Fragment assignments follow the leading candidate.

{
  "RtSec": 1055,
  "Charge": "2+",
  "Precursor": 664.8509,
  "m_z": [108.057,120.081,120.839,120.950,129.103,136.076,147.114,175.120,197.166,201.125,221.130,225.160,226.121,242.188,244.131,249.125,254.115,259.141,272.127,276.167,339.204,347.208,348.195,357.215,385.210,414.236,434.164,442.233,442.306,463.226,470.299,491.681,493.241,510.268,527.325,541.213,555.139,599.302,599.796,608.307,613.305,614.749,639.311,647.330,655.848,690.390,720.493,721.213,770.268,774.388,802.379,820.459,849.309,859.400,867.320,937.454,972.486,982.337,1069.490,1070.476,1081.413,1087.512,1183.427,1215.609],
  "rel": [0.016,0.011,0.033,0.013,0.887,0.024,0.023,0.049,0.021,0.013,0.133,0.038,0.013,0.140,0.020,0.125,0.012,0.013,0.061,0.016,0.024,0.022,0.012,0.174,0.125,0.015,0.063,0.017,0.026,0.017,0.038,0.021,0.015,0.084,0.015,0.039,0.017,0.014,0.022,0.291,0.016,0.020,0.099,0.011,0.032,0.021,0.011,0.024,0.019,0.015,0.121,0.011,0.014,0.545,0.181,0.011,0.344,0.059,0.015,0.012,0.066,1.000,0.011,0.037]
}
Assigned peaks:
* 175.120 = y1 +R
* 276.167 = y2 +T
* 347.208 = y3 +A
* 510.268 = y4 +Y
* 639.311 = y5 +E
* 802.379 = y6 +Y
* 859.400 = y7 +G
* 972.486 = y8 +L
* 1087.512 = y9 +D
* 1215.609 = y10 +K
* 608.307 = y10^2
* 242.188 = b2 +LK
* 357.215 = b3 +D
* 470.299 = b4 +L
* 527.325 = b5 +G
* 690.390 = b6 +Y
* 259.141 = y2-NH3
* 493.241 = y4-NH3
* 1069.490 = y9-H2O
* 1070.476 = y9-NH3
* 599.302 = y10-H2O^2
* 599.796 = y10-NH3^2
* 225.160 = b2-NH3
* 339.204 = b3-H2O
* 442.306 = a4
* 655.848 = p-H2O^2
* 244.131 = internal-KD
* 414.236 = internal-KDLG
* 136.076 = imm Y
Likeliest peptide: LKDLGYEYATR [very high, 99%]
Mods: none
Formula: C60H93N15O19
Calculated mass: 1327.6772 Da
Explained intensity: 60%
Bonds covered: 10 of 10
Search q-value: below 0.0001
Observed mass: 1327.687 Da

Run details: Conditions of this sample: material: cells; genotype: wild type; treatment: electron donor: ethanol; dose: 20 mM; medium: sulfate basal medium with cobalt and vitamin B12; time: mid-exponential phase. Proteolysis: trypsin. Instrument used: Orbitrap Exploris 480. Fragmentation used: HCD.